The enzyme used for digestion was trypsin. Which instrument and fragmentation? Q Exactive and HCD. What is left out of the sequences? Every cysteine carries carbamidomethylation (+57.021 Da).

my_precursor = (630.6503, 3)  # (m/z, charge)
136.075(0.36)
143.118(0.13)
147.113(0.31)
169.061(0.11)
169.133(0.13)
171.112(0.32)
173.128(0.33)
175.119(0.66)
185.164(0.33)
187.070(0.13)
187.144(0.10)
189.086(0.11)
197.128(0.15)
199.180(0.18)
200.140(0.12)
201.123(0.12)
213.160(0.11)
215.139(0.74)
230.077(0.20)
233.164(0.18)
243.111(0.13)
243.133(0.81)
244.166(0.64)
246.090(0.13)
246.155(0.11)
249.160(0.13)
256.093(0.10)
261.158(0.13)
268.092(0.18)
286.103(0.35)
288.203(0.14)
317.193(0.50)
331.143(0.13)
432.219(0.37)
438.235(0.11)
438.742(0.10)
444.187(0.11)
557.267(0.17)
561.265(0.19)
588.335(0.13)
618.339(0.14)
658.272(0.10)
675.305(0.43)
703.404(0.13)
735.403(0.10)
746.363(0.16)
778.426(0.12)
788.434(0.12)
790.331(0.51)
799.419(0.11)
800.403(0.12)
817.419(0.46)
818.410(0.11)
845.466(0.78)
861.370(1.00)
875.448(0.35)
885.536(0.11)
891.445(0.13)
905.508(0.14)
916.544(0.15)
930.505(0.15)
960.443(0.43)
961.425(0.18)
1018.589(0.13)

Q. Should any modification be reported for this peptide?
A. No modification to report.

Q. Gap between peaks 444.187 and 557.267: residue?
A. Observed 113.080, residue mass 113.084, matched to leucine or isoleucine (L/I).

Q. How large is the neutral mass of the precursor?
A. A neutral mass of 1888.929 Da follows from (m/z − 1.00728) × 3.

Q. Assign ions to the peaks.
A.
175.12,y1 +R
246.16,y2 +A
317.19,y3 +A
432.22,y4 +D
561.27,y5 +E
675.31,y6 +N
790.33,y7 +D
861.37,y8 +A
960.44,y9 +V
444.19,b5
557.27,b6 +I
817.42,b8 +LF
930.51,b9 +L
658.27,y6-NH3

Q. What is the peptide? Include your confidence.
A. SGGNQILFLVADNEDAAR - 99%

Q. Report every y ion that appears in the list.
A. y1, y2, y3, y4, y5, y6, y7, y8 and y9.

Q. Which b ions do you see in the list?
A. b5, b6, b8 and b9.

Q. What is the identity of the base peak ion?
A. The peak at m/z 861.370 belongs to y8, i.e. the last 8 residues (ADNEDAAR), charge 1+.

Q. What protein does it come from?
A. PDZ domain-containing protein (TRIADDRAFT_52081, B3RLQ2, Trichoplax adhaerens), residues 77 to 94.